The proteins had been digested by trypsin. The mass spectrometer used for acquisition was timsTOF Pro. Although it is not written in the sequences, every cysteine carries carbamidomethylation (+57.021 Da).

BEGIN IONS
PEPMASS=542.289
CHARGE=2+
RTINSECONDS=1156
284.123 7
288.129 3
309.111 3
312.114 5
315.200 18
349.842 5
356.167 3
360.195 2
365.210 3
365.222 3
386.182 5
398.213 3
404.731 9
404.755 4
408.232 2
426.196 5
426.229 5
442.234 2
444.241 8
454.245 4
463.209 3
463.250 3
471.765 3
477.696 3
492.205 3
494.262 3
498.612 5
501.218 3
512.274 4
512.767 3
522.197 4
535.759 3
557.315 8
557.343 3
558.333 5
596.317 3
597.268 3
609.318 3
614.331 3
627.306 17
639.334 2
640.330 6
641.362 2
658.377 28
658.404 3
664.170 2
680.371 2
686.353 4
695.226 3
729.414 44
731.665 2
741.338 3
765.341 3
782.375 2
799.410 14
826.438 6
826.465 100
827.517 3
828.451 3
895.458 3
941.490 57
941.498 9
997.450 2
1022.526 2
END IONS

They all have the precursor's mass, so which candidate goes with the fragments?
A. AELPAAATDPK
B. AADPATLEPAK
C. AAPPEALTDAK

Answer: B
Matched fragment ions of the b and y series: 0 for A, 9 for B and 1 for C.

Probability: 0.99
Assignments: [(284.123, "ADP internal"), (315.200, "y3"), (365.210, "y7++"), (404.731, "y8-H2O++"), (426.196, "b5"), (426.229, "y4-H2O"), (444.241, "y4"), (512.274, "PATLE internal"), (640.330, "b7"), (658.377, "y6"), (729.414, "y7"), (826.465, "y8"), (941.490, "y9")]